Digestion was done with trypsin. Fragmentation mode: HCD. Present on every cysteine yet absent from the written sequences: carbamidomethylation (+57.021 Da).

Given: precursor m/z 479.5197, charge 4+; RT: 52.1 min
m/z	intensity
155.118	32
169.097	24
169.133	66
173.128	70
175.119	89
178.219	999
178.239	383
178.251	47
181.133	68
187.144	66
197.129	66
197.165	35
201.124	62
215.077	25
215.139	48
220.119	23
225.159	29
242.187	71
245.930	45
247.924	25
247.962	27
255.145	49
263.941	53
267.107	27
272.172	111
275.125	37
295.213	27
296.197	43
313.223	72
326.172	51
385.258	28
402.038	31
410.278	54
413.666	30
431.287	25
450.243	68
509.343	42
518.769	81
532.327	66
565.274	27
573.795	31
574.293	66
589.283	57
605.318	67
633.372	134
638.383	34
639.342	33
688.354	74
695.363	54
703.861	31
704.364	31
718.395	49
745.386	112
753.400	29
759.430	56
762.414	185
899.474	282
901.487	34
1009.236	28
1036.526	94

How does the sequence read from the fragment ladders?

Given a precursor m/z of 479.5197 and a charge of 4+, the neutral mass equals 1914.050 Da.

y-ion series, C-terminus onward, starting at 19.018 (water plus a proton):
y1 175.119: +156.101 = R
y2 272.172: +97.053 = P
y3 385.258: +113.086 = L/I
y4 532.327: +147.069 = F
y5 633.372: +101.045 = T
y6 762.414: +129.042 = E
y7 899.474: +137.060 = H
y8 1036.526: +137.052 = H
MH+ - last y ion: 878.53 = a stretch of undetermined residues

Reading from the N-terminal end, the b series starts at a proton (1.007):
b2 242.187: +241.180 = maybe K + L/I; order not shown
b3 313.223: +71.036 = A
b4 410.278: +97.055 = P
b5 509.343: +99.065 = V
b6 638.383: +129.040 = E

Between the cleavages of b 638.383 and y 1036.526, by the precursor mass: 241.16 = maybe L/I + Q; order not shown

What the steps support is [241.180]APVE[241.16]HHETFLPR; they leave the rest open. L = Leu or Ile.

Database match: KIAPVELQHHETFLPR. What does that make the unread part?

The gap of 241.180 is KI, calculated 241.179.
The gap of 241.16 is LQ, calculated 241.143.
Total: 1914.048 Da calculated, 1914.050 Da from the precursor.

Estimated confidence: near certain
Annotation: AP internal = 169.10, y1 = 175.12, b4-NH3^2 = 197.13, b2-NH3 = 225.16, b2 = 242.19, y2-NH3 = 255.15, HE internal = 267.11, y2 = 272.17, HH internal = 275.13, b3-H2O = 295.21, b3-NH3 = 296.20, b3 = 313.22, PVE internal = 326.17, y3 = 385.26, b4 = 410.28, y7^2 = 450.24, b5 = 509.34, y8^2 = 518.77, y4 = 532.33, y9-H2O^2 = 573.80, y9-NH3^2 = 574.29, y5 = 633.37, b6 = 638.38, y10^2 = 639.34, y11^2 = 703.86, y11^2 13C = 704.36, y6-NH3 = 745.39, y12^2 = 753.40, y6 = 762.41, y7 = 899.47, y8 = 1036.53